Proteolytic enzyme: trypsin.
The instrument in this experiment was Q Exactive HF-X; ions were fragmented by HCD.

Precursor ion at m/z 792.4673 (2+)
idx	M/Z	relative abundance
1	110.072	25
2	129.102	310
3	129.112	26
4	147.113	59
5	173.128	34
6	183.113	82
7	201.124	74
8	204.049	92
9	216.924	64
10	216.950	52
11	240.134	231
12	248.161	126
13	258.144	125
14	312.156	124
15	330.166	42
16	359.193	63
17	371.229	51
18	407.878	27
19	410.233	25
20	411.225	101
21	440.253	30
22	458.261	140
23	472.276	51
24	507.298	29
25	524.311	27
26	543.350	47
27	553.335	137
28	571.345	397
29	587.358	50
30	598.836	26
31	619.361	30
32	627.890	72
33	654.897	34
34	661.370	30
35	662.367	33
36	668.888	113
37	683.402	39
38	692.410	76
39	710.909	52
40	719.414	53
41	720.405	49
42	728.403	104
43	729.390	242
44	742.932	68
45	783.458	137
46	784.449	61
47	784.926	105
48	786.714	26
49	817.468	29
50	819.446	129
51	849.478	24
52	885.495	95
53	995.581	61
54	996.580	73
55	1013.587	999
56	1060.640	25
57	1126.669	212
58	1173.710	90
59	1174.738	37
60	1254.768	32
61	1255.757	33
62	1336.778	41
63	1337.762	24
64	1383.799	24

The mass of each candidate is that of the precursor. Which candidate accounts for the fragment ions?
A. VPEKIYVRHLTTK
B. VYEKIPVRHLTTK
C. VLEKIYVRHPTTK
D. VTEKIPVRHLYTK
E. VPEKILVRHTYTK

The answer is D. The b and y ion matches total 6 for A, 6 for B, 6 for C, 23 for D and 9 for E.

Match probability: 99%
Peaks accounted for: imm H 110.07, y1-H2O 129.10, imm R 129.11, y1 147.11, a2 173.13, b2-H2O 183.11, b2 201.12, int. EK-H2O 240.13, y2 248.16, int. EK 258.14, b3-H2O 312.16, b3 330.17, int. TEK 359.19, int. EKI 371.23, y3 411.23, b4-H2O 440.25, b4 458.26, int. TEKI 472.28, y8 2+ 507.30, y4 524.31, a5 543.35, b5-H2O 553.34, b5 571.35, b10 2+ 587.36, y10 2+ 627.89, y5 661.37, b11 2+ 668.89, y11-H2O 2+ 683.40, y11 2+ 692.41, b12-NH3 2+ 710.91, b12 2+ 719.41, y12 2+ 742.93, precursor-H2O 2+ 783.46, y6 817.47, y8-H2O 995.58, y8-H2O isotope 996.58, y8 1013.59, y9 1126.67, b10 1173.71, y10 1254.77, b11 1336.78, y11 1383.80